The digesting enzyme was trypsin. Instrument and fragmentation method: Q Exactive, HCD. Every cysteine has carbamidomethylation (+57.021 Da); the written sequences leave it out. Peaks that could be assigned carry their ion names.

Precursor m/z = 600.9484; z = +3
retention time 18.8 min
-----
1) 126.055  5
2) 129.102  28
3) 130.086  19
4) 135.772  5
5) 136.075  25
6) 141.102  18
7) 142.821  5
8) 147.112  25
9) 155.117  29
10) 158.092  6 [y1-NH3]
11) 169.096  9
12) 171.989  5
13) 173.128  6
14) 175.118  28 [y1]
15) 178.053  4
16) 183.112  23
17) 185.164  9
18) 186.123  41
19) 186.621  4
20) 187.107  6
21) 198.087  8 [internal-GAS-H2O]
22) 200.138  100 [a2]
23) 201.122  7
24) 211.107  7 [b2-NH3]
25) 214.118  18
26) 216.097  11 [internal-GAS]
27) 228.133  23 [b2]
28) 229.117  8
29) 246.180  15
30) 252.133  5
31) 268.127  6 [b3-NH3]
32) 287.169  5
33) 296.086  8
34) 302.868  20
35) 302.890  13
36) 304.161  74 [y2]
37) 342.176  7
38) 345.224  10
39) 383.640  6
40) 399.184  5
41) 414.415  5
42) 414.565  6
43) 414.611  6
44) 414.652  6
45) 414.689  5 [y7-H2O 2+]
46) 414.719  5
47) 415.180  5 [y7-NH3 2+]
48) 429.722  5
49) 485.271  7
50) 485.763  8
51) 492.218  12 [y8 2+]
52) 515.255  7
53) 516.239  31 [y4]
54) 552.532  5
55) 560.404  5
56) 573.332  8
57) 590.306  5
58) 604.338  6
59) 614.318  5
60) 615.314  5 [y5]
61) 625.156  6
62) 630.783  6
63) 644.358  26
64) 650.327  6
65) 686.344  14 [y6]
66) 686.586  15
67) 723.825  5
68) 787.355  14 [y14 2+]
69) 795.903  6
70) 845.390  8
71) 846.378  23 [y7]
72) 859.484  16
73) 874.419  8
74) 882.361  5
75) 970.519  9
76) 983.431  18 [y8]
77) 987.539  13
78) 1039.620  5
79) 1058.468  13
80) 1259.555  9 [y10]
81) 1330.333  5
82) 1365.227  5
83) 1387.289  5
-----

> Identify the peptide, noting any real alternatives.
NIGASVEFHCAVPN(+0.98)ER [0.99]

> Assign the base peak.
The peak at m/z 200.138 belongs to a2, i.e. the first 2 residues (NI), charge 1+, minus CO.

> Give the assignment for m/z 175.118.
mz=175.118; ion=y1; description=the last residue (R), charge 1+